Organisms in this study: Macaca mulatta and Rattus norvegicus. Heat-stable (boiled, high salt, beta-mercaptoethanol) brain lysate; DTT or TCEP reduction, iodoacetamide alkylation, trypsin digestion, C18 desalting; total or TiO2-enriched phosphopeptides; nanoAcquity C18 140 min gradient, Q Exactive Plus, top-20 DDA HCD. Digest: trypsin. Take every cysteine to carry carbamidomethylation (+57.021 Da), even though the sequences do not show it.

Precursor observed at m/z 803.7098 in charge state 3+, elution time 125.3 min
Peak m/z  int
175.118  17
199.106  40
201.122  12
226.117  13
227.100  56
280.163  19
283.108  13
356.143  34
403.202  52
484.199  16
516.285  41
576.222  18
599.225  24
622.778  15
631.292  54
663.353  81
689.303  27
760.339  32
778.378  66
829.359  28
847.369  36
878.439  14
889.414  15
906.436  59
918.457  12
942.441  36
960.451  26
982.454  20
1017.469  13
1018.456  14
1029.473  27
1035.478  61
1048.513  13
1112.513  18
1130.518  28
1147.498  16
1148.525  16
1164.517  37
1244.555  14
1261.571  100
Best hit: M[+15.9949]YGAHLASISTPEEQDFINNR
Certainty: 0.99
Not ruled out: nothing close
PTMs: oxidation on M1
Elemental formula: C103H157N29O36S
Theoretical neutral mass: 2408.1067 Da
Precursor mass error: +0.4 ppm
Intensity explained: 91%
Bond coverage: 14 of 20
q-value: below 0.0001
Residues whose order the peaks leave open: M1-H5, S10-T11
Fragment ions:
y1+ 175.118
internal TP 199.106
internal SI 201.122
internal PE 227.100
a2+ 283.108
internal PEE 356.143
y3+ 403.202
internal PEEQ 484.199
y4+ 516.285
b5+ 576.222
internal PEEQD 599.225
y10-NH3++ 622.778
y10++ 631.292
y5+ 663.353
b6+ 689.303
b7+ 760.339
y6+ 778.378
b8-H2O+ 829.359
b8+ 847.369
y7-NH3+ 889.414
y7+ 906.436
b9-H2O+ 942.441
b9+ 960.451
y8-H2O+ 1017.469
y8-NH3+ 1018.456
b10-H2O+ 1029.473
y8+ 1035.478
b11-H2O+ 1130.518
y9-NH3+ 1147.498
b11+ 1148.525
y9+ 1164.517
y10-NH3+ 1244.555
y10+ 1261.571